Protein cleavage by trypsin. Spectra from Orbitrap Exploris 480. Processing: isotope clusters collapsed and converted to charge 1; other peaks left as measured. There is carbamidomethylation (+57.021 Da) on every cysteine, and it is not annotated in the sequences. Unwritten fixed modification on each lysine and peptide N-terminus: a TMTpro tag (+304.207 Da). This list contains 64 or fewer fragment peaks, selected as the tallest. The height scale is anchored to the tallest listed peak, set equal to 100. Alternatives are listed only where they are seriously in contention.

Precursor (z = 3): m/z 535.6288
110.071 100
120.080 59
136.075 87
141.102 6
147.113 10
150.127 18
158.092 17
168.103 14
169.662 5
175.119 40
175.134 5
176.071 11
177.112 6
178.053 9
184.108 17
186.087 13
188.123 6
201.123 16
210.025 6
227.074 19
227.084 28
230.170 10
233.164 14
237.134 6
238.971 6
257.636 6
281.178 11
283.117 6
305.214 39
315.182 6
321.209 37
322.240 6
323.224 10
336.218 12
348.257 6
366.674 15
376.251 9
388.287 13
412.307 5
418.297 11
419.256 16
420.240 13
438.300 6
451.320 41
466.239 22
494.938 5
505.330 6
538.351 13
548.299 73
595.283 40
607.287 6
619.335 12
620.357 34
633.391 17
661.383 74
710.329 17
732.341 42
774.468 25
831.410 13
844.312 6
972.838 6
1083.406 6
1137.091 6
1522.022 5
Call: DAGLLVHEAGYR - confident, 99%
Modifications: only the fixed ones | Elemental formula: C65[13C]7H114N18[15N]2O21 | Monoisotopic mass: 1603.8643 Da | Precursor error: +0.2 ppm | Bonds covered: 8 of 11 | Stretches of unproven order: A2-G3, A9-Y11
Assigned peaks:
110.071 → H immonium
136.075 → Y immonium
158.092 → y1-NH3
175.119 → y1
237.134 → int VH
305.214 → cleaved tag
366.674 → y6 2+
420.240 → b1
466.239 → y4
548.299 → b3
595.283 → y5
633.391 → a4
661.383 → b4
732.341 → y6
774.468 → b5
831.410 → y7